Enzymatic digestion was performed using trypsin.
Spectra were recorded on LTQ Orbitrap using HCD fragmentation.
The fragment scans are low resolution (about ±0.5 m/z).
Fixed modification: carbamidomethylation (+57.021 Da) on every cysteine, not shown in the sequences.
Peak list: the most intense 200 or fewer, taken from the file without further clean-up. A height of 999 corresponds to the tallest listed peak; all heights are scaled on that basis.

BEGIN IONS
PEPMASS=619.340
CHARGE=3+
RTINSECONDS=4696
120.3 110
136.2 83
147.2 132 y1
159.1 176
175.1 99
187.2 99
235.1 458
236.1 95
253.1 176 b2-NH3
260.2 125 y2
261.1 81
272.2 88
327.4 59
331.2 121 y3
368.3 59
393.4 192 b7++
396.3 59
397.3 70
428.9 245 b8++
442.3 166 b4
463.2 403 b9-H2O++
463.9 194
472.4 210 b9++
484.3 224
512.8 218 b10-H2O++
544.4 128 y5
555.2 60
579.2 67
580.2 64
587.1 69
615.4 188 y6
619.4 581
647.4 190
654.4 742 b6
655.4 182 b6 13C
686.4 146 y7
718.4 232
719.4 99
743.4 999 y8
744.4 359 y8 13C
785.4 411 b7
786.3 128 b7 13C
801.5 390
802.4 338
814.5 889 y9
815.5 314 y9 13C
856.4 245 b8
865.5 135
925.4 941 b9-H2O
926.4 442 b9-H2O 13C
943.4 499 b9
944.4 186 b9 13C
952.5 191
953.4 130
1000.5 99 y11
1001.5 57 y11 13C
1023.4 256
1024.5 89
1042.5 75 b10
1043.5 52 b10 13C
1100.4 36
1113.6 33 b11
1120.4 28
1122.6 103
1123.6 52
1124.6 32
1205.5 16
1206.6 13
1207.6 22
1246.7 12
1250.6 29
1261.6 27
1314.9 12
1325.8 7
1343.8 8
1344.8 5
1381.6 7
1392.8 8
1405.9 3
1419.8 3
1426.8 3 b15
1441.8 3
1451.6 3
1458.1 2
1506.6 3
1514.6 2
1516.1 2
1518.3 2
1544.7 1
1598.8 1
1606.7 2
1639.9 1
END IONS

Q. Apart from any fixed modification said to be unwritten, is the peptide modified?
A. No modifications to list.

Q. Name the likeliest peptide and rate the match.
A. RITAPDMASVAGAANVAIK
Confidence: 0.99

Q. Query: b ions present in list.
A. b4, b6, b7, b8, b9, b10, b11 and b15.

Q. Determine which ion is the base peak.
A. Ion y8 is the peak at m/z 743.4: the last 8 residues (GAANVAIK), charge 1+.